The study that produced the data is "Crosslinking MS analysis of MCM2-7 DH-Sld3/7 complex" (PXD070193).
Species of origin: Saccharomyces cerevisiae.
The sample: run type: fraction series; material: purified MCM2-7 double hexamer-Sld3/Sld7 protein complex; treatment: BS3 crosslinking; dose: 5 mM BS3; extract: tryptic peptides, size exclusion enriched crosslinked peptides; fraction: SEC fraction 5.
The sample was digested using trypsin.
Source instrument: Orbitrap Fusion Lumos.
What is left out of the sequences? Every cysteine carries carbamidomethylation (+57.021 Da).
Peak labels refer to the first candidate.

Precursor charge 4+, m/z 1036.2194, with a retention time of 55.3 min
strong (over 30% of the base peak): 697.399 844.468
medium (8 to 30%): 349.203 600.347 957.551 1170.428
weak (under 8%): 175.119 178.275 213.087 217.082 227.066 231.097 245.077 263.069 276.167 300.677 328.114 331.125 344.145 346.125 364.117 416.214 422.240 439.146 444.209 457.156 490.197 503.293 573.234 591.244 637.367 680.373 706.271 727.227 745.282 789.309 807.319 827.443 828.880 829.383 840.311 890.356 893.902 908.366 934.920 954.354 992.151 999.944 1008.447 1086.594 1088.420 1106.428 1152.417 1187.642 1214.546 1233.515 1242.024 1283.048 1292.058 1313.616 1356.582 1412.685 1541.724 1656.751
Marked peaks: y1 (175.12) | y2 (276.17) | y4 (503.29) | y5 (600.35) | y5 2+ (300.68) | y6 (697.40) | y6 2+ (349.20) | y7 (844.47) | y8 (957.55) | y9 (1086.59) | y10 (1187.64) | b2 (217.08) | b3 (331.13) | b4 (444.21) | b5 (591.24) | b6 (706.27) | b7 (807.32) | b8 (908.37) | b22 2+ (1242.02) | y6-NH3 (680.37) | y7-NH3 (827.44) | b5-H2O (573.23) | b7-H2O (789.31) | b8-H2O (890.36) | b22-NH3 2+ (1233.52) | b23-NH3 2+ (1283.05) | a4 (416.21) | int(DP) (213.09) | int(ED-H2O) (227.07) | int(ET) (231.10) | int(ED) (245.08) | int(M(+15.99)D) (263.07) | int(DET-H2O) (328.11) | int(VED) (344.15) | int(DET) (346.13) | int(M(+15.99)DT) (364.12) | int(PPNL) (422.24) | int(NLM(+15.99)D) (490.20)
Best hit: SENLM(+15.99)DTTMDPPSSM(+31.99)NDALREVVEDETELFPPNLTR (confidence 20%); SENLM(+15.99)DTTM(+31.99)DPPSSMNDALREVVEDETELFPPNLTR (confidence 15%)
Same sequence; the site is what is uncertain.